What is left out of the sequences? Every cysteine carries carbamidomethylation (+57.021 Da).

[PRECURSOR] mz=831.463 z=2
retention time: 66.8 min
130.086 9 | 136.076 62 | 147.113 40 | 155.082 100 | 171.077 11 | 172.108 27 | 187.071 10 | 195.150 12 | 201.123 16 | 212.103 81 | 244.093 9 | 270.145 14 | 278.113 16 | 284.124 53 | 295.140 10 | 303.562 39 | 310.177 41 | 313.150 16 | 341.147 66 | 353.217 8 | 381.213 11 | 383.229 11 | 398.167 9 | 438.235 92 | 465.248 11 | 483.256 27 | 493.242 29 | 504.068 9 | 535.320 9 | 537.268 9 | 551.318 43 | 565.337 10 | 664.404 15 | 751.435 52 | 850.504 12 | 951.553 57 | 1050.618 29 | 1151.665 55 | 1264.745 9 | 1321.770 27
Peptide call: GPGEGLTVTVSLIGAYK - confident
Modified residues: none
Calculated mass: 1660.9036 Da
Bond coverage: 15 of 16
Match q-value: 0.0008
Protein: Procollagen C-endopeptidase enhancer (PCOLCE, F6WZ69)
Residues: 406-422
Protein's organism: Equus caballus
Order taken from the database: G1-P2
Peaks accounted for: 130.086 = y1-NH3, 136.076 = immonium Y, 147.113 = y1, 155.082 = b2, 187.071 = int GE, 201.123 = int TV, 212.103 = b3, 244.093 = int GEG, 284.124 = int PGE, 310.177 = y2, 313.150 = a4, 341.147 = b4, 381.213 = y3, 398.167 = b5, 438.235 = y4, 493.242 = b6-H2O, 551.318 = y5, 664.404 = y6, 751.435 = y7, 850.504 = y8, 951.553 = y9, 1050.618 = y10, 1151.665 = y11, 1264.745 = y12, 1321.770 = y13

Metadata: Species: Equus caballus. Sample conditions: material: dentin. The protein sample was treated with trypsin for digestion. Data acquired on Q Exactive HF.